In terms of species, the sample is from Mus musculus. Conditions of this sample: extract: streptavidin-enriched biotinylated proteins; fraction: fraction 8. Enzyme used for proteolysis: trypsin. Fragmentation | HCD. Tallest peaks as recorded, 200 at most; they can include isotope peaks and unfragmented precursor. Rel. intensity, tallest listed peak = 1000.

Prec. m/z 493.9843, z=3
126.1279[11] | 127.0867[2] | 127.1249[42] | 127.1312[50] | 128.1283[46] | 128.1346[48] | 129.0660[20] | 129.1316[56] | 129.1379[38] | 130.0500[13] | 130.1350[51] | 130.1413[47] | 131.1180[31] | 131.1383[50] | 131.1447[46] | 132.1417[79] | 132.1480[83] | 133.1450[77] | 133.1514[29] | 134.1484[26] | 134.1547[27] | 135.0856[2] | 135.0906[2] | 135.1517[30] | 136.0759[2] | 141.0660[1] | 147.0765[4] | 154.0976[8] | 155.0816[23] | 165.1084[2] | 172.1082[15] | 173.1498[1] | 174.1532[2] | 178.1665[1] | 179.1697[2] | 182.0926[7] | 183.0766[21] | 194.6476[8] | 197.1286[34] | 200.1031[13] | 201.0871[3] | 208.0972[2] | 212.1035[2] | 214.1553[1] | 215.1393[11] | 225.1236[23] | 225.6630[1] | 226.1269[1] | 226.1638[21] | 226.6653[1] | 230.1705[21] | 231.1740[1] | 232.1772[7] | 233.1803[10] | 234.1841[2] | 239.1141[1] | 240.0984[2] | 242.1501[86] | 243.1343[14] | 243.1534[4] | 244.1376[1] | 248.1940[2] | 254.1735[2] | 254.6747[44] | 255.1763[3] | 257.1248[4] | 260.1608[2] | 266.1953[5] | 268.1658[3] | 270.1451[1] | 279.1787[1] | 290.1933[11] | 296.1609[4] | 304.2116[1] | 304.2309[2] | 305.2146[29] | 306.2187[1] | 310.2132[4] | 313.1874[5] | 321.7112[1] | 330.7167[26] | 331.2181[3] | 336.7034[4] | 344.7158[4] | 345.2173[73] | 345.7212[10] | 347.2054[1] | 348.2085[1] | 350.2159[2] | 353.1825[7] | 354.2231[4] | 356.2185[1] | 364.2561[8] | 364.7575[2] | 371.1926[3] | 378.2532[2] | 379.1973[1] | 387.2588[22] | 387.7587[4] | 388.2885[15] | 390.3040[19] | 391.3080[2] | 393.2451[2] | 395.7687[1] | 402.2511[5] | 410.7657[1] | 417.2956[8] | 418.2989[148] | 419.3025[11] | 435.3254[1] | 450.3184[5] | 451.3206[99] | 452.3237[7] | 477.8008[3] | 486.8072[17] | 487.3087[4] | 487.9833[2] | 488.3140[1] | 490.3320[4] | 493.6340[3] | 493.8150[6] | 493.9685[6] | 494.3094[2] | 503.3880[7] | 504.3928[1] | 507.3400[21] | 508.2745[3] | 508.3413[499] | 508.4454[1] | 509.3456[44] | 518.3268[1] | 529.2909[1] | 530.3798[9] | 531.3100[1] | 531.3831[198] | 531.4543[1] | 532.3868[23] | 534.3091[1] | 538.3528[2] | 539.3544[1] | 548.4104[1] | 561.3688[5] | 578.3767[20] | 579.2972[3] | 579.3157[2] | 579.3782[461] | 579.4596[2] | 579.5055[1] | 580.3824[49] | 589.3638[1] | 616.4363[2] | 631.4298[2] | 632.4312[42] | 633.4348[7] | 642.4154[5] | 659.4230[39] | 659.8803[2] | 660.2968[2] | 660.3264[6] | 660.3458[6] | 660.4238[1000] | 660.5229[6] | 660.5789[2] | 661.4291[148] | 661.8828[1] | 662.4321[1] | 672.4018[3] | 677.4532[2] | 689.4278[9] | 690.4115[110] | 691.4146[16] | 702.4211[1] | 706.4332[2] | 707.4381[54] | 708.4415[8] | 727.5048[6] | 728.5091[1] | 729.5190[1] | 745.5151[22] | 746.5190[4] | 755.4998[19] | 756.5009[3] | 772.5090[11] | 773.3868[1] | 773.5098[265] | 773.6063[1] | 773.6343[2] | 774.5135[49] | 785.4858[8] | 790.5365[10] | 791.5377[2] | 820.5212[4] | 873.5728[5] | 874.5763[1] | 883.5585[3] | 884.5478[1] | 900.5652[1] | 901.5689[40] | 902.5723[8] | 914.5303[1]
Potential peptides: {"[TMTpro]-LLELQAGK[TMTpro]": "near certain, 99%"}
Chemical formula: C55[13C]14H120N12[15N]4O18; Theoretical neutral mass: 1478.9318 Da; Organism: Mus musculus; Stretches of unproven order: none
Matched peaks: reporter ion at 126.13; reporter ion at 127.12; reporter ion at 127.13; reporter ion at 128.13; reporter ion at 128.13; int. AG at 129.07; reporter ion at 129.13; reporter ion at 129.14; reporter ion at 130.14; reporter ion at 130.14; reporter ion at 131.14; reporter ion at 131.14; reporter ion at 132.14; reporter ion at 132.15; reporter ion at 133.15; reporter ion at 133.15; reporter ion at 134.15; reporter ion at 134.15; reporter ion at 135.15; int. QA-CO at 172.11; int. QA at 200.10; int. LQ-CO at 214.16; int. LE-CO at 215.14; int. LE-H2O at 225.12; int. LE-H2O isotope at 226.13; y1^2 at 226.16; y1^2 isotope at 226.67; int. LQ at 242.15; int. LE at 243.13; int. LQ isotope at 243.15; int. LE isotope at 244.14; y2^2 at 254.67; y2^2 isotope at 255.18; int. QAG at 257.12; y3^2 at 290.19; tag ion at 305.21; tag ion isotope at 306.22; int. LQA at 313.19; int. ELQ-H2O at 353.18; y4^2 at 354.22; int. LEL at 356.22; int. ELQ at 371.19; a1 at 390.30; a1 isotope at 391.31; y5-NH3^2 at 402.25; y5^2 at 410.77; b1 at 418.30; b1 isotope at 419.30; y1 at 451.32; y1 isotope at 452.32; precursor-H2O^3 at 487.98; precursor-H2O^3 isotope at 488.31; y2-H2O at 490.33; a2 at 503.39; a2 isotope at 504.39; y2 at 508.34; y2 isotope at 509.35; b2 at 531.38; b2 isotope at 532.39; y3-H2O at 561.37; y3 at 579.38; y3 isotope at 580.38; a3 at 632.43; a3 isotope at 633.43; b3-H2O at 642.42; b3 at 660.42; b3 isotope at 661.43; b3 2nd isotope at 662.43; y4-H2O at 689.43; y4-NH3 at 690.41; y4-NH3 isotope at 691.41; y4 at 707.44; y4 isotope at 708.44; a4 at 745.52; a4 isotope at 746.52; b4-H2O at 755.50; b4-H2O isotope at 756.50; b4 at 773.51; b4 isotope at 774.51; y5 at 820.52; a5 at 873.57; a5 isotope at 874.58; b5-H2O at 883.56; b5-NH3 at 884.55; b5 at 901.57; b5 isotope at 902.57